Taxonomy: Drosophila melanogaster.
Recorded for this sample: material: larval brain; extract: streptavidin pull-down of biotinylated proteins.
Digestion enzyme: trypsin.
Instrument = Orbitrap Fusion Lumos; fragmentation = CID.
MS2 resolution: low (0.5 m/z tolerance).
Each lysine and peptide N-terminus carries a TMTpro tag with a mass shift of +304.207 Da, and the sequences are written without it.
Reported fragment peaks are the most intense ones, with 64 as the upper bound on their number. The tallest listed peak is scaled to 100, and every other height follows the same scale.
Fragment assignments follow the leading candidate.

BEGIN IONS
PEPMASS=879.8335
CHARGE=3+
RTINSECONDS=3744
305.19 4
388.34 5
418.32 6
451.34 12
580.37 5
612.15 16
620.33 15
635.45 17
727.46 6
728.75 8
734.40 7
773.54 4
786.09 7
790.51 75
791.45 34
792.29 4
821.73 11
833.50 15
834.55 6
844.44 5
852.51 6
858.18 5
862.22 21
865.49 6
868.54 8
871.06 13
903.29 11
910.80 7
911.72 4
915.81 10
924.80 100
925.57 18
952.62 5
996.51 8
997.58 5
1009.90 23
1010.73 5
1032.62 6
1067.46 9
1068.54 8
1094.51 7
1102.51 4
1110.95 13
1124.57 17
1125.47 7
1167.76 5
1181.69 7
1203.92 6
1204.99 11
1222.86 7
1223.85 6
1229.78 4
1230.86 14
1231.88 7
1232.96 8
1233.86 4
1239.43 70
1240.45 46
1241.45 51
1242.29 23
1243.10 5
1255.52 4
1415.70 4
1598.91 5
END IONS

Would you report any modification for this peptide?
No.

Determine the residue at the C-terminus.
Lysine [K].

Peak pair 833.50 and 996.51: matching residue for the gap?
A gap of 163.01 fits tyrosine (Y), residue mass 163.06.

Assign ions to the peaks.
b1 at 418.32, y1 at 451.34, y5++ at 612.15, b3 at 620.33, y7++ at 728.75, b4 at 734.40, y4-NH3 at 773.54, y8++ at 786.09, y4 at 790.51, y4 isotope at 791.45, y9++ at 821.73, b5 at 833.50, b5 isotope at 834.55, y10++ at 903.29, b11-H2O++ at 915.81, b11++ at 924.80, y11++ at 952.62, b6 at 996.51, b6 isotope at 997.58, y12++ at 1009.90, b7 or y13++ at 1067.46, y14++ at 1110.95, b8 at 1181.69, y5 at 1222.86, y5 isotope at 1223.85, b10 at 1415.70

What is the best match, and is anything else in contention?
LSDNVYANSFKPNQK [firm, 99%]

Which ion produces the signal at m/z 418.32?
m/z 418.32 is identified as b1, representing the first residue (L), charge 1+.